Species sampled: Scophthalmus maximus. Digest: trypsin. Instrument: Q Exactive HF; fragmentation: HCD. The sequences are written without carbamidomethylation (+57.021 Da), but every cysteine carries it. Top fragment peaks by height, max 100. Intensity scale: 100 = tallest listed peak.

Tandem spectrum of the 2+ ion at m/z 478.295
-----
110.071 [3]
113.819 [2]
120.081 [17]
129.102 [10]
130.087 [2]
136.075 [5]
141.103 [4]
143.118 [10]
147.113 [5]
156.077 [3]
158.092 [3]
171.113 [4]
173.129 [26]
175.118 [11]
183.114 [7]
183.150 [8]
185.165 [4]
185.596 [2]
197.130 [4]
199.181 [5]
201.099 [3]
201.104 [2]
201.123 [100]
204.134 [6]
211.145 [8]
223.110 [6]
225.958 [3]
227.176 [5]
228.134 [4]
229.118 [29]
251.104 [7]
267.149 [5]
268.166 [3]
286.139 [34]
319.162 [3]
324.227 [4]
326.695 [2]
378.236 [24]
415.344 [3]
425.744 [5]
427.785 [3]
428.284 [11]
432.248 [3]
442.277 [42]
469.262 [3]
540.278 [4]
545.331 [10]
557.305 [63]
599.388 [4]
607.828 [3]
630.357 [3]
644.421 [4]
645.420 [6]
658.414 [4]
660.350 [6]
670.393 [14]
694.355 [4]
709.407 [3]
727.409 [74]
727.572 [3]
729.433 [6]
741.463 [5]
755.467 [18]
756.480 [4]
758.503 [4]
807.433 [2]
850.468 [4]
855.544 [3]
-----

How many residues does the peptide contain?
Residues: 9.

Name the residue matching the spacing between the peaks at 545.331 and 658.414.
For a gap of 113.083, the match is leucine or isoleucine (L/I), with residue mass 113.084.

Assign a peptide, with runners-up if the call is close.
TVPLILDGK
Probability correct: 0.99

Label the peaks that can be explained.
129.102 (y1-H2O) | 130.087 (y1-NH3) | 147.113 (y1) | 173.129 (a2) | 183.114 (b2-H2O) | 201.123 (b2) | 204.134 (y2) | 286.139 (int. LDG) | 319.162 (y3) | 324.227 (int. PLI) | 378.236 (y7^2) | 432.248 (y4) | 545.331 (y5) | 658.414 (y6) | 755.467 (y7)

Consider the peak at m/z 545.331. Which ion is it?
For m/z 545.331, the assignment is y5: the last 5 residues (ILDGK), charge 1+.

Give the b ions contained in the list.
b2.